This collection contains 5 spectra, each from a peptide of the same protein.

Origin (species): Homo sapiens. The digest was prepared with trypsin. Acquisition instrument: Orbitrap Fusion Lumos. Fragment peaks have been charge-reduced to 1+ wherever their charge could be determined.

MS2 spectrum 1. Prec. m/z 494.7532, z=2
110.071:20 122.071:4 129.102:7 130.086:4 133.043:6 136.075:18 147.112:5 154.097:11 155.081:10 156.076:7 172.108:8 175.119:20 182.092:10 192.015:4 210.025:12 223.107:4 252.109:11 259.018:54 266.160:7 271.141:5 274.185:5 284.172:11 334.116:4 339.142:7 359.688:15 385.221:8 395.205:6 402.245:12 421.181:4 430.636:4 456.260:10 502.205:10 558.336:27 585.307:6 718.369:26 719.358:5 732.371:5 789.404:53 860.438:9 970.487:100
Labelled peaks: 175.119 (y1), 274.185 (y2), 402.245 (y3), 558.336 (y4), 718.369 (y5), 359.688 (y5++), 789.404 (y6), 395.205 (y6++), 860.438 (y7), 271.141 (b3), 385.221 (y3-NH3), 182.092 (b2-H2O), 172.108 (a2), 133.043 (Imm-C(cam))
Candidate sequences:
1. QAAC(cam)K(fo)QVR (90%)

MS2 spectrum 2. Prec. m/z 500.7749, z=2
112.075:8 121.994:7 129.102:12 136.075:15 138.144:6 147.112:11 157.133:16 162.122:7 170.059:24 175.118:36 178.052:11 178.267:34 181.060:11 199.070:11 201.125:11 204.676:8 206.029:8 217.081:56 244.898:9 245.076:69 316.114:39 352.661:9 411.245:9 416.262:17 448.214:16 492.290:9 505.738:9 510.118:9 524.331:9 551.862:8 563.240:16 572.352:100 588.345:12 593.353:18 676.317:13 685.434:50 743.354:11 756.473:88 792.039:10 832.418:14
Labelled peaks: 175.118 (y1), 416.262 (y3), 572.352 (y4), 685.434 (y5), 756.473 (y6), 245.076 (b2), 316.114 (b3), 217.081 (a2)
Candidate sequences:
1. DEAIK(fo)QLR (90%)

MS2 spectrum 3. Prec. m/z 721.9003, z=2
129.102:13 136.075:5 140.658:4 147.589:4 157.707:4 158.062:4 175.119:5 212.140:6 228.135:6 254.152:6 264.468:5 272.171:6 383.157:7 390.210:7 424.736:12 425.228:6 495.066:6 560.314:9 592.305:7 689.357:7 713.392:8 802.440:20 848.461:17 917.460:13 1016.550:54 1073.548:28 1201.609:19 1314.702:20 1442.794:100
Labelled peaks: 175.119 (y1), 390.210 (y3), 560.314 (y5), 689.357 (y6), 802.440 (y7), 917.460 (y8), 1073.548 (y9), 1201.609 (y10), 1314.702 (y11), 592.305 (y10-H2O++), 713.392 (p-NH3++), 1442.794 (p)
Candidate sequences:
1. KLQK(fo)DLEGLSQR (90%)

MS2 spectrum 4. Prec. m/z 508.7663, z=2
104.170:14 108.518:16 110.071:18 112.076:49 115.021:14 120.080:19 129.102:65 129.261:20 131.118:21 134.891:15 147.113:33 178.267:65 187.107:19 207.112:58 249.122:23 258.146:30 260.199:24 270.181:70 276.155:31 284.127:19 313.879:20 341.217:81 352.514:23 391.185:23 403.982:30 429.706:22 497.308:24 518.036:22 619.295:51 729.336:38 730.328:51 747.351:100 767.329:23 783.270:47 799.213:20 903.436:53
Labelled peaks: 147.113 (y1), 276.155 (y2), 391.185 (y3), 619.295 (y5), 747.351 (y6), 903.436 (y7), 270.181 (b2), 497.308 (b4), 129.102 (y1-H2O), 258.146 (y2-H2O), 729.336 (y6-H2O), 730.328 (y6-NH3)
Candidate sequences:
1. LK(fo)QVEDEK (90%)

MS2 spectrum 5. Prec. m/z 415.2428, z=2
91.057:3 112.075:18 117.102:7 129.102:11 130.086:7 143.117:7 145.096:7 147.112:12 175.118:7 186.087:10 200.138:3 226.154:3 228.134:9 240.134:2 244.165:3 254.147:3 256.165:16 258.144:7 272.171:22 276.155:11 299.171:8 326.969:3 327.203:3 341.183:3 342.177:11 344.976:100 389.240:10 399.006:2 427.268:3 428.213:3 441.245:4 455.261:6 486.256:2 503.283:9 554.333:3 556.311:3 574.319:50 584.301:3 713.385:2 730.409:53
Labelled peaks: 147.112 (y1), 276.155 (y2), 389.240 (y3), 503.283 (y4), 574.319 (y5), 730.409 (y6), 256.165 (b2), 327.203 (b3), 441.245 (b4), 554.333 (b5), 129.102 (y1-H2O), 130.086 (y1-NH3), 258.144 (y2-H2O), 486.256 (y4-NH3), 556.311 (y5-H2O), 713.385 (y6-NH3), 186.087 (int. AN), 200.138 (int. K(fo)A-CO), 228.134 (int. K(fo)A), 299.171 (int. ANL), 342.177 (int. K(fo)AN), 428.213 (int. ANLE), 455.261 (int. K(fo)ANL)
Candidate sequences:
1. VK(fo)ANLEK (90%)

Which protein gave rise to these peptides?
Myosin-9 (MYH9, P35579).